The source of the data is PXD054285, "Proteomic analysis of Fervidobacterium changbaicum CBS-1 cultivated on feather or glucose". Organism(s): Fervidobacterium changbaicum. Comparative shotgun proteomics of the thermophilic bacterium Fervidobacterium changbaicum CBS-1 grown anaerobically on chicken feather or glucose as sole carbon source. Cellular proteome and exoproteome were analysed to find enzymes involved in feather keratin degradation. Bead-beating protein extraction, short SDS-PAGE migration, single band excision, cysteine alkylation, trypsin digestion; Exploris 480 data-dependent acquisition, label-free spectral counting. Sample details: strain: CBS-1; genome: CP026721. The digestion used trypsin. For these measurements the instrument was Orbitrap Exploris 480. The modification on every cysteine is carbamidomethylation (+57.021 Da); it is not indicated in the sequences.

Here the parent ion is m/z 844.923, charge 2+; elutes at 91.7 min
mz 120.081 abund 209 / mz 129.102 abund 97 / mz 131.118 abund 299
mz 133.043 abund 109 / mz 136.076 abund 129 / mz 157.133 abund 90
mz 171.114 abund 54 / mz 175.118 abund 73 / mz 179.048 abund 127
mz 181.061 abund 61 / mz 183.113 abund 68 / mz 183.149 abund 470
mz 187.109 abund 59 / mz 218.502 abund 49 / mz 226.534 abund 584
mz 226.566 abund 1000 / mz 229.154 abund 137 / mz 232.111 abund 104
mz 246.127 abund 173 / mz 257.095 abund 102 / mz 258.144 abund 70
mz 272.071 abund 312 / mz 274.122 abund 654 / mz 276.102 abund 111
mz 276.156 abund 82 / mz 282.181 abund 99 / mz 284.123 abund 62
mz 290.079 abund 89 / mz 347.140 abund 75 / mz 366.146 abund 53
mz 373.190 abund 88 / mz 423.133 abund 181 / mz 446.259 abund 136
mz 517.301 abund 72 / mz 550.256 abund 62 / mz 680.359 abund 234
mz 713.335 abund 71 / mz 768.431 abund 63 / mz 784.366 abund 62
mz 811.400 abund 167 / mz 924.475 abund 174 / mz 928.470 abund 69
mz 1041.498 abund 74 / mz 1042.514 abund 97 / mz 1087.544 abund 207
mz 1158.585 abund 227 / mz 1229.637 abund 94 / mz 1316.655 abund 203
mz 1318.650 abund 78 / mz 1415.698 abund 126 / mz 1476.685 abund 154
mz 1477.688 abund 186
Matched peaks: 129.10 -> y1-H2O, 133.04 -> imm(C(cam)), 136.08 -> imm(Y), 246.13 -> a2, 258.14 -> y2-H2O, 274.12 -> b2, 276.16 -> y2, 347.14 -> internal CVS, 366.15 -> internal MYA, 373.19 -> b3, 446.26 -> y4, 517.30 -> y5, 680.36 -> y6, 811.40 -> y7, 924.48 -> y8, 1087.54 -> y9, 1158.59 -> y10, 1229.64 -> y11, 1316.66 -> y12, 1415.70 -> y13
Candidate peptides: {"LCVSAAYLMYAAVEK": 0.99}
Modified residues: only the fixed ones
Matched intensity: 38%
Cleavages seen: 11 of 14
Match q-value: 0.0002
Protein: DUF47 domain-containing protein (CBS1_01935, A0ABX5QQA6)
Taxon: Fervidobacterium changbaicum